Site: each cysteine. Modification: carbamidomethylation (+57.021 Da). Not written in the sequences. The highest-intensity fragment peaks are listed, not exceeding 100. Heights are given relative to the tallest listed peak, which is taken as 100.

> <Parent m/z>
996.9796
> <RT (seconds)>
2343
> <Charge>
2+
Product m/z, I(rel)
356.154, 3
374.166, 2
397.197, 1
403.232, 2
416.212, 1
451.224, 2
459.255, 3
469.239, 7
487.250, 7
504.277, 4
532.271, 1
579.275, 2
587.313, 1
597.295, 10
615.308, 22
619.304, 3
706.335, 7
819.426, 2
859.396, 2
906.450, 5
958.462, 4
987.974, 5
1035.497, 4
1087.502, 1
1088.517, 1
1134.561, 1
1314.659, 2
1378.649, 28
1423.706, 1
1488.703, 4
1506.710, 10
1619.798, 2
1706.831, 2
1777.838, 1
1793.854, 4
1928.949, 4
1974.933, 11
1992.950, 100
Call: AQSSIQPM[+15.9949]VESISSEGQAK
Match probability: 99%
Alternative assignments: none
Matched intensity: 90%; Bonds covered: 13 of 18; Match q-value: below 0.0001; Order not shown by the fragments: A1-Q2, P7-M8, G16-K19
Peak annotations: b4-H2O at 356.154, b4 at 374.166, y4 at 403.232, internal QSSI at 416.212, a5 at 459.255, b5-H2O at 469.239, b5 at 487.250, y5 at 532.271, a6 at 587.313, b6-H2O at 597.295, b6 at 615.308, y6 at 619.304, y7 at 706.335, y8 at 819.426, b8 at 859.396, y9 at 906.450, b9 at 958.462, precursor-H2O^2 at 987.974, y10 at 1035.497, b10 at 1087.502, y11 at 1134.561, y13-CH4SO at 1314.659, y13 at 1378.649, y14-H2O at 1488.703, y14 at 1506.710, y15 at 1619.798, y16 at 1706.831, y17 at 1793.854, precursor at 1992.950

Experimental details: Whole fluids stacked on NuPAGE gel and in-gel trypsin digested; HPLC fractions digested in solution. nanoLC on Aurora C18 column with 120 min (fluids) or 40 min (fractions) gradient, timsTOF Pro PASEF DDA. Protease used: trypsin. Note that the instrument was timsTOF Pro.